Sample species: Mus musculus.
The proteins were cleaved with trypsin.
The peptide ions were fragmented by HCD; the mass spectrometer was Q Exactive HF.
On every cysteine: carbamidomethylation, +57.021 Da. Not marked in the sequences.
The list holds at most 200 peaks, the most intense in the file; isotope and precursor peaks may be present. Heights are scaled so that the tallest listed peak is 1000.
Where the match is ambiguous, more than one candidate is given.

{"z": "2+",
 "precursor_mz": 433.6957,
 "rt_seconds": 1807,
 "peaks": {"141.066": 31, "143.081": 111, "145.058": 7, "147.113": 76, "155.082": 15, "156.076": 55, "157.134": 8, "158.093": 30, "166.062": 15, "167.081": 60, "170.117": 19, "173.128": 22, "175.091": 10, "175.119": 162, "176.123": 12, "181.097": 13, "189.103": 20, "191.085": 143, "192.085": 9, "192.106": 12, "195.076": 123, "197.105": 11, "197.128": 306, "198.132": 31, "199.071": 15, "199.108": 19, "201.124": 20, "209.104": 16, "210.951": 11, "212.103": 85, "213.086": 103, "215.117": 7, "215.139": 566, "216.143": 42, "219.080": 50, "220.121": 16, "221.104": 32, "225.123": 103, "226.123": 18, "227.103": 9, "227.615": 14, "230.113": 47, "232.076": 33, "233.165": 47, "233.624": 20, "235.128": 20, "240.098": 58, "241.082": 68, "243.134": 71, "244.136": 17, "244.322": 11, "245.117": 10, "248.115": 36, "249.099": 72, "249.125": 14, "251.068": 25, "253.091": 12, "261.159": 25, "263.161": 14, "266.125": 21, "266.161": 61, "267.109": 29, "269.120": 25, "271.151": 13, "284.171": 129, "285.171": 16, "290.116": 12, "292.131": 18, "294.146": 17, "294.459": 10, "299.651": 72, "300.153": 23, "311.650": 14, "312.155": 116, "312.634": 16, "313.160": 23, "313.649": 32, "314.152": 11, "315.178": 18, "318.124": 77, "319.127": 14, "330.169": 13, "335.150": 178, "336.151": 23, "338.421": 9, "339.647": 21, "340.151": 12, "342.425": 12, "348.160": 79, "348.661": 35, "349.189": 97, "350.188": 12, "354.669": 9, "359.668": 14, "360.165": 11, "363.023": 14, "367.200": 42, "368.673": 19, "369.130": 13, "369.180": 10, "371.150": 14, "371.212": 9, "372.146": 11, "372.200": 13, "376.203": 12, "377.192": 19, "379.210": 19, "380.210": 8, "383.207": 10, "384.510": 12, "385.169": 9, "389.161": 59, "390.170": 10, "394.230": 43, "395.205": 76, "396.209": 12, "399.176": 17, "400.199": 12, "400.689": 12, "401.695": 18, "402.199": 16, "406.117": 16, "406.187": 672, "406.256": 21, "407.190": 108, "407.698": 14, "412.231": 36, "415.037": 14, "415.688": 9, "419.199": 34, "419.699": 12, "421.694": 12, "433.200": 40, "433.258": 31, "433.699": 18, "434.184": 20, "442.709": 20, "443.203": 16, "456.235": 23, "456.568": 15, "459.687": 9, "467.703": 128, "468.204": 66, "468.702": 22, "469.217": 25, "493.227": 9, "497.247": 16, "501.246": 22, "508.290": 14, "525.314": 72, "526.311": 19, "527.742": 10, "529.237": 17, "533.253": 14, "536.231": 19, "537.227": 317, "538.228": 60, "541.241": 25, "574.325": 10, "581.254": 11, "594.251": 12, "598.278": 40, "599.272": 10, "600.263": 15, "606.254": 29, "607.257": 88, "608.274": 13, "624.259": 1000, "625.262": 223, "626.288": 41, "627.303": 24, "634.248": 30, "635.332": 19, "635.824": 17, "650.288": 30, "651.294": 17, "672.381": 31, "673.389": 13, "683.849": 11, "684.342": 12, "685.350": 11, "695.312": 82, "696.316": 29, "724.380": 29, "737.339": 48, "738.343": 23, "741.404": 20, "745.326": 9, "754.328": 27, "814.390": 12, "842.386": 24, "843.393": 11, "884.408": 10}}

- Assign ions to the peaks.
  175.119 [y1 +R]; 335.150 [y2 +C]; 406.187 [y3 +A]; 537.227 [y4 +M]; 269.120 [y4^2]; 624.259 [y5 +S]; 312.634 [y5^2]; 737.339 [y6 +L]; 243.134 [b2 +EL]; 330.169 [b3 +S]; 158.093 [y1-NH3]; 318.124 [y2-NH3]; 389.161 [y3-NH3]; 606.254 [y5-H2O]; 225.123 [b2-H2O]; 312.155 [b3-H2O]; 215.139 [a2]; 433.699 [parent^2]; 173.128 [int. LS-CO]; 191.085 [int. SM-CO]; 201.124 [int. LS]; 219.080 [int. SM]; 232.076 [int. AC]; 290.116 [int. SMA]; 176.123 [y1 M+1]; 216.143 [a2 M+1]; 244.136 [b2 M+1]; 313.160 [b3-H2O M+1]; 319.127 [y2-NH3 M+1]; 336.151 [y2 M+1]; 407.190 [y3 M+1]; 538.228 [y4 M+1]; 625.262 [y5 M+1]; 738.343 [y6 M+1]

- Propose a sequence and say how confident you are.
  ELSMACR (99%)

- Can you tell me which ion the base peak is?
  m/z 624.259 is identified as y5, representing the last 5 residues (SMACR), charge 1+.

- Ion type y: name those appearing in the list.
  y1, y2, y3, y4, y5 and y6.

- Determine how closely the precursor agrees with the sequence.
  The theoretical value, m/z 433.6966, yields a relative error of -2.0 ppm.

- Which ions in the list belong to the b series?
  b2 and b3.